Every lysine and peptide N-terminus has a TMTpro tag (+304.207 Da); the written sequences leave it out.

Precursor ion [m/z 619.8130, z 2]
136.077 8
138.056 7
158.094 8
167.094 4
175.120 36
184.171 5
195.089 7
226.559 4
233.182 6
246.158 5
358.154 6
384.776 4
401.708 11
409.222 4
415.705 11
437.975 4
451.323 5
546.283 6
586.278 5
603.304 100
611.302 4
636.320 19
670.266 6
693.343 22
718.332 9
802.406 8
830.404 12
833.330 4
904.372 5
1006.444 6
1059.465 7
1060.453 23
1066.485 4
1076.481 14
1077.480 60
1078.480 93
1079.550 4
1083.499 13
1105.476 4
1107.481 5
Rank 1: SEDGHYAR
How sure: 0.99
Precursor error: +8.3 ppm
Explained intensity: 48%
Cleavages seen: 6 of 7
Protein: Tomoregulin-2 (Tmeff2, Q9QYM9)
Position in protein: 237-244
Protein's organism: Mus musculus
Precursor neutral mass: 1237.611 Da
Order not fixed by the main ion series: S1-E2
Fragment annotation: {"y5": 603.304, "y1": 175.120, "b4": 693.343, "b3": 636.320, "b5": 830.404, "b5^2": 415.705, "y6": 718.332, "a5": 802.406, "immonium Y": 136.077, "y1-NH3": 158.094, "internal GH": 195.089, "internal GHY": 358.154, "y4": 546.283, "y5-NH3": 586.278, "y2": 246.158, "parent-NH3^2": 611.302, "internal GH-CO": 167.094, "y3": 409.222}

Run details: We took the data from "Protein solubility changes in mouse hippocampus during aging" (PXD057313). Taxonomy: Mus musculus. The sample: run type: fraction series; material: hippocampus; fraction: 11. Proteins were cut into peptides with trypsin. MS/MS on Orbitrap Exploris 480, fragmentation by HCD.